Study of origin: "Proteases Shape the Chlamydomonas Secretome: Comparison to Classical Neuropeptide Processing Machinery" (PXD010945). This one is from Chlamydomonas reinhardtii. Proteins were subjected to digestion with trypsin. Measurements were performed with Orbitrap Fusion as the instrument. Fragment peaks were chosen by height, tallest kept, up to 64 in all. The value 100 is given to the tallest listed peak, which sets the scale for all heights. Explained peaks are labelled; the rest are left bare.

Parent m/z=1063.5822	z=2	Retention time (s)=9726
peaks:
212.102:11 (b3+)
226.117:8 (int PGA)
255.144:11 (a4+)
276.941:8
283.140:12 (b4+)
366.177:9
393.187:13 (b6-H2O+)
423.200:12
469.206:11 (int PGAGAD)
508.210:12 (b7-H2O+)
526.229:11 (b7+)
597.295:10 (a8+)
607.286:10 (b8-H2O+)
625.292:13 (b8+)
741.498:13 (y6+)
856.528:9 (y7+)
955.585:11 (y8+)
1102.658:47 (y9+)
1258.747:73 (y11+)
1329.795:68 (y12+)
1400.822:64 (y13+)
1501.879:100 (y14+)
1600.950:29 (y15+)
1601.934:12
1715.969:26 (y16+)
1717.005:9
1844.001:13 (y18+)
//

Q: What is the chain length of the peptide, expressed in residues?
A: The peptide is 22 residues long.

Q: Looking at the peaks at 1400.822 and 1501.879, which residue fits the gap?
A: The gap is 101.057, which matches threonine (T), residue mass 101.048.

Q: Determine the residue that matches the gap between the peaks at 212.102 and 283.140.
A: Between the peaks lies a gap of 71.038, matching alanine (A), for which the residue mass is 71.037.

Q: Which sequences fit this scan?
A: GPGAGADVTAAGVFVDLLQVIR, probability 0.99

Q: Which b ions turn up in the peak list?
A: b3, b4, b7 and b8.

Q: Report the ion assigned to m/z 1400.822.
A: The peak at m/z 1400.822 is assigned to y13+, which represents the last 13 residues (AAGVFVDLLQVIR), charge 1+.

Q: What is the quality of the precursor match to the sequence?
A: The calculated m/z comes out at 1063.5839, for an error of -1.6 ppm.

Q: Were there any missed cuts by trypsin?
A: No, none.